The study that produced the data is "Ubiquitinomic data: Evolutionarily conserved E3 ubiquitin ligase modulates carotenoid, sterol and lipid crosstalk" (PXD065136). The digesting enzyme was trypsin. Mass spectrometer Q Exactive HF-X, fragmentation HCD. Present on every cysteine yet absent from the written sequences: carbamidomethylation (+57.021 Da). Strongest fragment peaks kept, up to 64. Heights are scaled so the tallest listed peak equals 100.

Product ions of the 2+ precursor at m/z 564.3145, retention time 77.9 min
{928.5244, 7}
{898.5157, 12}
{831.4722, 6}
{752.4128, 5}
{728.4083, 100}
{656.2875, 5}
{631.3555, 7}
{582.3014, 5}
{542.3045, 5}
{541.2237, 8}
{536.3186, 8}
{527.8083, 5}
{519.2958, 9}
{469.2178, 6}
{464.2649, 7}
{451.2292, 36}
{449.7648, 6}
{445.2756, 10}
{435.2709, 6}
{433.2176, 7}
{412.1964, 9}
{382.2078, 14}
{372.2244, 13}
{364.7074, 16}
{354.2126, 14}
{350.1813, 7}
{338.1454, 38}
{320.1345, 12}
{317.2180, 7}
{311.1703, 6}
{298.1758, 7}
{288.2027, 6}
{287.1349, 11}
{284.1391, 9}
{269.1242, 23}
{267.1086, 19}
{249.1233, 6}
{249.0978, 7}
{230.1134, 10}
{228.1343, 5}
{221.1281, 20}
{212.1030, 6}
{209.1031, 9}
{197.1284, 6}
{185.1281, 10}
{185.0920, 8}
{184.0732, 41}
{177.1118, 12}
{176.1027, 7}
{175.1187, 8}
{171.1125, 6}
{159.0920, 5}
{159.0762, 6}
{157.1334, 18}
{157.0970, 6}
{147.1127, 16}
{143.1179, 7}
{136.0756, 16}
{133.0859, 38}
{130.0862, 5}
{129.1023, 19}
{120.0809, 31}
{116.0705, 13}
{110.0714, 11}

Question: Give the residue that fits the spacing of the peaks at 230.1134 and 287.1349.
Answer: The step is 57.0215; glycine (G) has residue mass 57.0215 and matches it.

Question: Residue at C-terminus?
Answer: Lysine (K)

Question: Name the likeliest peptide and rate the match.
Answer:
1. GATGLPWQGLK (secure, 99%)

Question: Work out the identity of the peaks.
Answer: 147.1127: y1, 317.2180: y3, 445.2756: y4, 631.3555: y5, 728.4083: y6, 364.7074: y6 2+, 898.5157: y8, 449.7648: y8 2+, 230.1134: b3, 287.1349: b4, 129.1023: y1-H2O, 130.0862: y1-NH3, 212.1030: b3-H2O, 269.1242: b4-H2O, 382.2078: b5-H2O, 412.1964: internal PWQ, 469.2178: internal PWQG, 582.3014: internal PWQGL, 159.0920: immonium W

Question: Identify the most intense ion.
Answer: Ion: y6. m/z: 728.4083. Corresponds to the last 6 residues (PWQGLK), charge 1+.

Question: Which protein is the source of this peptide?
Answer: Conserved oligomeric Golgi complex subunit 6 (A0A0F7SJ36), residues 1001 to 1011.